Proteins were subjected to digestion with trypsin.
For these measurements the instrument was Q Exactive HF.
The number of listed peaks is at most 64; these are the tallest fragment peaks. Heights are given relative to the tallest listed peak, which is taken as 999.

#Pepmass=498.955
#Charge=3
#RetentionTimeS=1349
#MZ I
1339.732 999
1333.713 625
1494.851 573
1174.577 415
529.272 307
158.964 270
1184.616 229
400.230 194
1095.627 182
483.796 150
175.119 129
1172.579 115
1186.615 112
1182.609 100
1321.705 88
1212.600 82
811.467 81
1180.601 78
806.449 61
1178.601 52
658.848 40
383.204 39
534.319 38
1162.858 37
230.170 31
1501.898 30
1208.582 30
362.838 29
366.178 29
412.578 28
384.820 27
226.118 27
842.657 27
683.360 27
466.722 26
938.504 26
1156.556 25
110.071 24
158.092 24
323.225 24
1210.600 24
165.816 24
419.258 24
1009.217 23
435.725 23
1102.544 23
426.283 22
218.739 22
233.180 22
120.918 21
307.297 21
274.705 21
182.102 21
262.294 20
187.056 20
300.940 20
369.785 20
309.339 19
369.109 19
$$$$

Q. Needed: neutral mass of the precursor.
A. The value is 1493.843 Da, the product of (m/z − 1.00728) and 3.

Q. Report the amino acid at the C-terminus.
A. Residue: arginine (R).

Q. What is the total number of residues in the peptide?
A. 7 residues long.

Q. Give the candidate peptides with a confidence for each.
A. [+304.2071]-NK[+304.2071]DEPQR (firm, 98%)

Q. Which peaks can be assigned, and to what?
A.
- y1-NH3, 158.092
- y1, 175.119
- y3-NH3, 383.204
- y3, 400.230
- b1, 419.258
- b2^2, 426.283
- b3^2, 483.796
- y4, 529.272
- b4, 1095.627
- precursor, 1494.851

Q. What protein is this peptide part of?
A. CD9 antigen (Cd9, P40241), residues 132 to 138 (other genes whose proteins hold it: 1).

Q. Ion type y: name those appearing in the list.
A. y1, y3 and y4.